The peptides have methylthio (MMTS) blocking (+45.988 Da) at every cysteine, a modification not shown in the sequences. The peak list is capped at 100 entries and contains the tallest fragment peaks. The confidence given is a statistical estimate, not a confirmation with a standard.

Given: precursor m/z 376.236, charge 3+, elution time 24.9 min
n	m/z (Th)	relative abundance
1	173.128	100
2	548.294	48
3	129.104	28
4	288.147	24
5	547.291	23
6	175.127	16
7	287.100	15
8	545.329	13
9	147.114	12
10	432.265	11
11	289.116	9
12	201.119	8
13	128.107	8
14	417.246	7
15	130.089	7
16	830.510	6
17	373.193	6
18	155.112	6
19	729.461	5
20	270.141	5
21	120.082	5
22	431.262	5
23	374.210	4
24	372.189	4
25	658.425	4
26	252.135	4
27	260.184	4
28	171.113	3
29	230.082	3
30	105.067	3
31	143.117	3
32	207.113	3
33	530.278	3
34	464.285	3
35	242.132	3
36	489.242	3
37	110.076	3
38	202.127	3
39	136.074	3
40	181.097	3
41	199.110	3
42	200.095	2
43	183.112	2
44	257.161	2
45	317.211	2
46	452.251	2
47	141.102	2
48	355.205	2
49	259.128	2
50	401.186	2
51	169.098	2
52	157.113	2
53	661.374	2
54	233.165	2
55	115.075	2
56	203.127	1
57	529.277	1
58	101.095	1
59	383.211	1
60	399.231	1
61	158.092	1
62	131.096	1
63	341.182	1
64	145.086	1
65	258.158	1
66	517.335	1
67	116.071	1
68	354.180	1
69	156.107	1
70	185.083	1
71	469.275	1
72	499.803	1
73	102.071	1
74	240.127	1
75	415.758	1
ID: KAPTAIKEIR (fairly high)
Mods: none | Chemical formula: C50H91N15O14 | Share of listed intensity explained: 8% | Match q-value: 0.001 | Order not shown by the fragments: I6-K7, E8-R10
Explained peaks: y3 417.246, y7 830.510, y6 729.461, y5 658.425, y8++ 464.285, b2-NH3 183.112, b5-NH3 452.251, y3-H2O 399.231, y1-NH3 158.092, b5 469.275, y9++ 499.803, y7++ 415.758

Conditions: The sample is from Solanum tuberosum. Conditions of this sample: material: tuber tissue. The peptides result from digestion with trypsin. MS used: Q Exactive.